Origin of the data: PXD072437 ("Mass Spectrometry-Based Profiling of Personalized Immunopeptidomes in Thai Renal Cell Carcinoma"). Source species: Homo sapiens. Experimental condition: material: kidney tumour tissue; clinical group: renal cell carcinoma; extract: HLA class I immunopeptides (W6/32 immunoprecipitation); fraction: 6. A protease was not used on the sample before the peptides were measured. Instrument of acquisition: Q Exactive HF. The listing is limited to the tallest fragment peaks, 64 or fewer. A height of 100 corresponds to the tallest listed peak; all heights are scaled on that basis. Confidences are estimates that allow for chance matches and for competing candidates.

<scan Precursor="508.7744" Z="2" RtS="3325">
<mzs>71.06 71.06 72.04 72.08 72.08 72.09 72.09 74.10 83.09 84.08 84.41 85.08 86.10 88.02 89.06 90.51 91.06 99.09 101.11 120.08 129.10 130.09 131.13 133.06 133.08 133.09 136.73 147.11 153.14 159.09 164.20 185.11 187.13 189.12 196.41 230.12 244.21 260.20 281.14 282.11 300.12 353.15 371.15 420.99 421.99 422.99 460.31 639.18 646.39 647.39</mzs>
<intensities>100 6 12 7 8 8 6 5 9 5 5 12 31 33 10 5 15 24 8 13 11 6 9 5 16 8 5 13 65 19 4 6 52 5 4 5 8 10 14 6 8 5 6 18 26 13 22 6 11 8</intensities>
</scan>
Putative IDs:
* [Gln->pyro-Glu]-QTSAWSILK: firm, 99%
Modified residues: cyclisation to pyroglutamate on the N-terminus
Chemical formula: C47H73N11O14
Calculated mass: 1015.5338 Da
Matched intensity: 23%
Stretches of unproven order: Q1-S3, S6-I7
Assigned peaks: 147.11 [y1], 260.20 [y2], 460.31 [y4], 646.39 [y5], 300.12 [b3], 371.15 [b4], 129.10 [y1-18], 130.09 [y1-17], 282.11 [b3-18], 353.15 [b4-18], 84.08 [imm(K-17)], 86.10 [imm(L/I)], 101.11 [imm(K)], 159.09 [imm(W)]